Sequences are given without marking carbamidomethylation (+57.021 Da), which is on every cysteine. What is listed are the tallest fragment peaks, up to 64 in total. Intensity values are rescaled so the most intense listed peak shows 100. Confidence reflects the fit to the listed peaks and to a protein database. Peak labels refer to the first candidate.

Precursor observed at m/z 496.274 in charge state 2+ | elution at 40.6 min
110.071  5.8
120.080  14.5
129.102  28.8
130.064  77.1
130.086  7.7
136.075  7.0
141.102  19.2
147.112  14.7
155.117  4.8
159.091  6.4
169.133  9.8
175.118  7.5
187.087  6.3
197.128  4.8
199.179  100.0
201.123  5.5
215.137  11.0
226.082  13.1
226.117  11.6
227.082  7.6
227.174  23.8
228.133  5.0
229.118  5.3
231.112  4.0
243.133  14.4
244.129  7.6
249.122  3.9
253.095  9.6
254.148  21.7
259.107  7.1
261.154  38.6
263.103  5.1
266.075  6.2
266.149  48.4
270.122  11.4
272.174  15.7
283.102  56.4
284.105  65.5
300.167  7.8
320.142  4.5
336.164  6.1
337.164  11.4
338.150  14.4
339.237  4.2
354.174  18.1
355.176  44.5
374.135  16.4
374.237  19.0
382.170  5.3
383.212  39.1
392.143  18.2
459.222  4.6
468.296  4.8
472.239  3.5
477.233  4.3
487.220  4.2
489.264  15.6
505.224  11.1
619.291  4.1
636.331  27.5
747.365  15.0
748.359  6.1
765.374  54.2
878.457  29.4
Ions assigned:
147.11 y_1 +K
261.15 y_2 +N
374.24 y_3 +L
489.26 y_4 +D
636.33 y_5 +F
765.37 y_6 +E
878.46 y_7 +L
227.17 b_2 +IL
129.10 y_1-H2O
130.09 y_1-NH3
244.13 y_2-NH3
472.24 y_4-NH3
747.37 y_6-H2O
199.18 a_2
374.14 int EFD-H2O
392.14 int EFD
505.22 int LEFD
120.08 imm F
Match: ILEFDLNK [confident, 99%]
Calculated mass: 990.5386 Da
Neutral mass: 990.533 Da
Order taken from the database: none

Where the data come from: Proteins were digested with trypsin. Peptides were fragmented with HCD and the spectra were recorded on Orbitrap Exploris 480.